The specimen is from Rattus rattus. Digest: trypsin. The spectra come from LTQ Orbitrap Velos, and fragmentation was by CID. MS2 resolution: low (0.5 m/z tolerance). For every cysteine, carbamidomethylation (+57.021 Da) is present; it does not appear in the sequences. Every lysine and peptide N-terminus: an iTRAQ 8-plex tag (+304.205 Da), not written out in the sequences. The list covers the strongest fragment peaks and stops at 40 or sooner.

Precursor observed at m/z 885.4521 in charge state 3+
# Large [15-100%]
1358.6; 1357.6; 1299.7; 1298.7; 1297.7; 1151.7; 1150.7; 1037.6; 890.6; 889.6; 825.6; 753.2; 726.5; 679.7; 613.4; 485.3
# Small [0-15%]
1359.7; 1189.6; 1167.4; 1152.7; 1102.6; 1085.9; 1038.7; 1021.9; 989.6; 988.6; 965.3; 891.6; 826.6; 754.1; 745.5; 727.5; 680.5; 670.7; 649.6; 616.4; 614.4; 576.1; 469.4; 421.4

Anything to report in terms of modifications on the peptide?
Yes - oxidation on M18.

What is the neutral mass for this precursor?
Result 2653.334 Da; calc: (m/z − 1.00728) × 3.

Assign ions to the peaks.
b8 at 1297.7 | b7 at 1150.7 | b8 isotope at 1298.7 | y11 2+ at 679.7 | b7 isotope at 1151.7 | y12 2+ at 753.2 | b6 at 1037.6 | y4 at 613.4 | y5 at 726.5 | b5 at 890.6 | y6 at 889.6 | y11 at 1357.6 | y3 at 485.3 | y11 isotope at 1358.6 | b14 2+ at 965.3 | b15 2+ at 1021.9 | b6 isotope at 1038.7 | b17 2+ at 1167.4 | y7 at 988.6 | y5 isotope at 727.5 | y8 at 1102.6 | y4 isotope at 614.4 | b5 isotope at 891.6 | b7 2+ at 576.1 | y9 at 1189.6 | b16 2+ at 1085.9 | y7 isotope at 989.6 | b8 2+ at 649.6

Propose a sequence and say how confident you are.
ELIDDFIFPASNVYLQYM(ox)R
How sure: near certain

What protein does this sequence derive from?
ubiquitinyl hydrolase 1 (Usp9x, A0A0G2K2C7, Rattus norvegicus), residues 1466 to 1484.

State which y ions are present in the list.
y3, y4, y5, y6, y7, y8, y9, y11 and y12.

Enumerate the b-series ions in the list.
b5, b6, b7, b8, b14, b15, b16 and b17.

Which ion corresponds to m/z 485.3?
What appears at m/z 485.3 is y3, namely the last 3 residues (YMR), charge 1+.